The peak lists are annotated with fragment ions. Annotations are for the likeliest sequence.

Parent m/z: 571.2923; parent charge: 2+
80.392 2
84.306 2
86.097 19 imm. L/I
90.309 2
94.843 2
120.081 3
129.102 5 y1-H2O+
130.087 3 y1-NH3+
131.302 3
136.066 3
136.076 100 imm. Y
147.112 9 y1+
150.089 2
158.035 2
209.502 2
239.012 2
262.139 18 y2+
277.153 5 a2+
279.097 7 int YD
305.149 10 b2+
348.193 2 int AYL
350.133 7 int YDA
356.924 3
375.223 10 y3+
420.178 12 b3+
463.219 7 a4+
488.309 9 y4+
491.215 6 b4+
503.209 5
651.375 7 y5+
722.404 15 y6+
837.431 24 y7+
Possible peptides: {"[+27.9949]-LYDAYLLDK": "probable"}
Molecular formula: C54H80N10O17
Theoretical neutral mass: 1140.5703 Da
Precursor mass error: -0.2 ppm
Measured neutral mass: 1140.570 Da

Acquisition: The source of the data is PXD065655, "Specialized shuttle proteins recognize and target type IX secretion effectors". The sample was prepared from Flavobacterium johnsoniae. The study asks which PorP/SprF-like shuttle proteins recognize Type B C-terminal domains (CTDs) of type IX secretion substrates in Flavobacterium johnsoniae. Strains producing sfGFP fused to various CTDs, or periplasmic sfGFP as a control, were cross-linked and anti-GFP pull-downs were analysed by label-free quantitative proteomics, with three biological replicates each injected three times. Experimental condition: strain: CJ1827 (streptomycin-resistant derivative of ATCC 17061); material: cell lysate; medium: Casitone Yeast Extract (CYE); extract: anti-GFP co-immunoprecipitation after DSSO cross-linking. The protein sample was treated with trypsin for digestion. Instrument of acquisition: Q Exactive Plus. The peak lists were processed by MaxQuant, which moves fragments of known charge to their 1+ m/z.